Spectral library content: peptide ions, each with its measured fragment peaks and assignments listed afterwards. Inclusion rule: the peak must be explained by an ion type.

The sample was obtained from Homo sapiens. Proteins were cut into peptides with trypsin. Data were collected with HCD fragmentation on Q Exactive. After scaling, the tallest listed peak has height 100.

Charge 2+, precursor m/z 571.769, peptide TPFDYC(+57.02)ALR
#1 mz 120.081 abund 40 [F immonium]
#2 mz 136.076 abund 13 [Y immonium]
#3 mz 158.092 abund 5 [y1-17]
#4 mz 171.113 abund 42 [a2]
#5 mz 175.119 abund 26 [y1]
#6 mz 181.097 abund 4 [b2-18]
#7 mz 185.128 abund 3 [internal AL]
#8 mz 199.107 abund 21 [b2]
#9 mz 217.133 abund 37 [internal PF-28]
#10 mz 235.107 abund 4 [internal FD-28]
#11 mz 245.128 abund 11 [internal PF]
#12 mz 263.102 abund 4 [internal FD]
#13 mz 271.177 abund 3 [y2-17]
#14 mz 288.202 abund 4 [y2]
#15 mz 328.165 abund 5 [b3-18]
#16 mz 342.213 abund 3 [y3-17]
#17 mz 346.176 abund 4 [b3]
#18 mz 359.240 abund 12 [y3]
#19 mz 360.155 abund 18 [internal PFD]
#20 mz 395.138 abund 3 [internal YC(+57.02)A]
#21 mz 461.202 abund 5 [b4]
#22 mz 502.241 abund 4 [y4-17]
#23 mz 519.269 abund 26 [y4]
#24 mz 521.245 abund 36 [y8(2+)]
#25 mz 682.333 abund 74 [y5]
#26 mz 780.336 abund 3 [y6-17]
#27 mz 797.360 abund 100 [y6]
#28 mz 944.429 abund 100 [y7]
#29 mz 1041.481 abund 13 [y8]
Match confidence: very high, 99%